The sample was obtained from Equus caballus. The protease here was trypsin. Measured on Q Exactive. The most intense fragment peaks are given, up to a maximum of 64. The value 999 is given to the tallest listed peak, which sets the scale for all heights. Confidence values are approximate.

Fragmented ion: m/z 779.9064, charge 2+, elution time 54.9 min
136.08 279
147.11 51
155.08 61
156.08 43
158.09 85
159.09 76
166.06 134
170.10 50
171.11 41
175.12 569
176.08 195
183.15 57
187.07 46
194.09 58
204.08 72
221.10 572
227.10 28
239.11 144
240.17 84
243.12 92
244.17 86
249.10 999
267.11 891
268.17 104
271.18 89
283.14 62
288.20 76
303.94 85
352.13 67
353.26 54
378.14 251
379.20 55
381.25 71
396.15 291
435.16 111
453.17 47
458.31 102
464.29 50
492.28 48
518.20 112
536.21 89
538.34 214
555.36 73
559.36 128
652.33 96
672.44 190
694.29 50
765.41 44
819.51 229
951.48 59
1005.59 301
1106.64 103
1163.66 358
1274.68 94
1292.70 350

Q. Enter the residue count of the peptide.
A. 13 residues long.

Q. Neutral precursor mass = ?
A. 1557.798 Da; that is (m/z − 1.00728) times 2.

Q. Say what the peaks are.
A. y1-NH3 (158.09), immonium W (159.09), int GI (171.11), y1 (175.12), int EG (187.07), a2 (239.11), b2-H2O (249.10), b2 (267.11), y2-NH3 (271.18), y2 (288.20), b3-H2O (378.14), b3 (396.15), b4-H2O (435.16), b4 (453.17), y4 (458.31), b5-H2O (536.21), y5 (559.36), y6 (672.44), y7 (819.51), y8 (1005.59), y9 (1106.64), y10 (1163.66), y11-H2O (1274.68), y11 (1292.70)

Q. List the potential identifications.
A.
1. EHEGTWFLTGILR, secure, 99%